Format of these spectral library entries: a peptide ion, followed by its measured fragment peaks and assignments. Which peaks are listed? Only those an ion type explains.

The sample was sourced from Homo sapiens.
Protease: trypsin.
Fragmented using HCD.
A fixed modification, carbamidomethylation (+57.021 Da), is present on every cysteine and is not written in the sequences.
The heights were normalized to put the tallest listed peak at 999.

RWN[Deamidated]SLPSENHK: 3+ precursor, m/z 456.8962
110.072 66 H immonium
129.103 58 y1-H2O
147.114 48 y1
252.111 38 internal NH
266.163 49 y2-H2O
284.173 75 y2
343.188 34 b2
347.171 89 y6-H2O^2
347.667 63 y6-NH3^2
356.176 345 y6^2
398.217 58 y3
428.178 46 internal PSEN
468.187 44 internal SENH
509.248 30 y4-H2O
517.254 94 a4
527.240 219 b4-H2O
545.250 999 b4
565.239 124 internal PSENH
596.282 65 y5-H2O
597.269 63 y5-NH3
614.292 255 y5
630.338 216 a5
658.334 313 b5
693.335 95 y6-H2O
694.323 89 y6-NH3
711.345 467 y6
Probability: 99%

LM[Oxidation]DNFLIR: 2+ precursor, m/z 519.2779
175.119 208 y1
197.129 100 b2-CH4SO
261.127 115 b2
288.203 102 y2
401.288 129 y3
430.735 72 y7-CH4SO^2
462.734 116 y7^2
487.277 337 precursor-CH4SO^2
548.357 118 y4
662.400 204 y5
777.427 999 y6
860.465 131 y7-CH4SO
924.463 264 y7
Probability: 99%

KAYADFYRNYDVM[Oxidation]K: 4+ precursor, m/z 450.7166
120.081 999 F immonium
129.102 636 y1-H2O
130.086 194 y1-NH3
136.076 810 Y immonium
147.113 293 y1
182.129 53 b2-H2O
183.113 87 b2-NH3
200.140 66 b2
207.113 64 internal AY-CO
230.150 146 y2-CH4SO
235.107 127 internal AY
294.148 172 y2
329.220 81 y3-CH4SO
345.191 66 b3-H2O
363.203 169 b3
393.217 182 y3
434.242 168 b4
444.246 75 y4-CH4SO
471.226 63 y7^2
508.246 80 y4
520.763 175 y8-CH4SO^2
549.264 321 b5
552.761 149 y8^2
556.268 57 b9-H2O^2
565.271 57 b9^2
Probability: 99%